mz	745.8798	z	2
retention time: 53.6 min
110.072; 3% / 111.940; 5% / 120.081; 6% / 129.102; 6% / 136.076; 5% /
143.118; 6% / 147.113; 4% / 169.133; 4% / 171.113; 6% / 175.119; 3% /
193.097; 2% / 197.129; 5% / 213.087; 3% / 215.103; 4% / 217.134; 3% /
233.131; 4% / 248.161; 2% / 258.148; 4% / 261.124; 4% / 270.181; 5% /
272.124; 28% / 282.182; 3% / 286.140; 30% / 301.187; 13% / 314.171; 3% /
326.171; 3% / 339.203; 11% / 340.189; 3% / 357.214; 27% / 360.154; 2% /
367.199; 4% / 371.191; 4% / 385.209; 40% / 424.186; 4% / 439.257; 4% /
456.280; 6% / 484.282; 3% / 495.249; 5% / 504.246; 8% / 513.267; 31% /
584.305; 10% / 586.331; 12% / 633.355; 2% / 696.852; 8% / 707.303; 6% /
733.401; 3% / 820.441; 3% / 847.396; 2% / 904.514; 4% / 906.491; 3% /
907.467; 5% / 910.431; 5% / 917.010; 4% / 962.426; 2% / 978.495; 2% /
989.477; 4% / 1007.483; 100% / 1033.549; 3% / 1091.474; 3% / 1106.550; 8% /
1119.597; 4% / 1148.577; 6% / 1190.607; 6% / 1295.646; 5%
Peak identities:
y1: 147.11
y3: 301.19
y5: 513.27
y6: 584.31
y8: 910.43
y9: 1007.48
y9++: 504.25
y10: 1106.55
b2: 215.10
b3: 272.12
b4: 385.21
b5: 484.28
b9: 978.50
y1-H2O: 129.10
y9-H2O: 989.48
b4-H2O: 367.20
a4: 357.21
a5: 456.28
GL-CO internal: 143.12
GL internal: 171.11
PD internal: 213.09
PY internal: 261.12
GLV internal: 270.18
DGL internal: 286.14
PYY internal: 424.19
PYYAPD internal: 707.30
imm(Y): 136.08
Best match: VDGLVPYYAPDGPK
Estimated confidence: very strong
Formula: C70H103N15O21
Calculated mass: 1489.7453 Da
Mass error: -0.2 ppm
Share of listed intensity explained: 71%
Bonds covered: 9 of 13
Observed mass: 1489.745 Da
Probable second peptide in the scan: VPFDEGTLTGNLTK, charge 2, m/z 746.39; its peaks: b2 197.13, y2 248.16, y6 633.36, y9 904.51, y10 1033.55, y11 1148.58, y12 1295.65

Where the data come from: The sample was sourced from Maribacter sp. MAR_2009_72. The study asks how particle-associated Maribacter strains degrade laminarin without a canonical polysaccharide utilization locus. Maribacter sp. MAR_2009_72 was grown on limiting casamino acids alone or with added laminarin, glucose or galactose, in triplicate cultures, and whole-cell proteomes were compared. Experimental condition: strain: MAR_2009_72 (DSM 29384); material: cells; medium: HaHa_100V with 0.3 g/L casamino acids; treatment: galactose; dose: 2 g/L; time: harvest at OD600 0.25. Protease: trypsin. The spectra come from Q Exactive HF, and fragmentation was by HCD.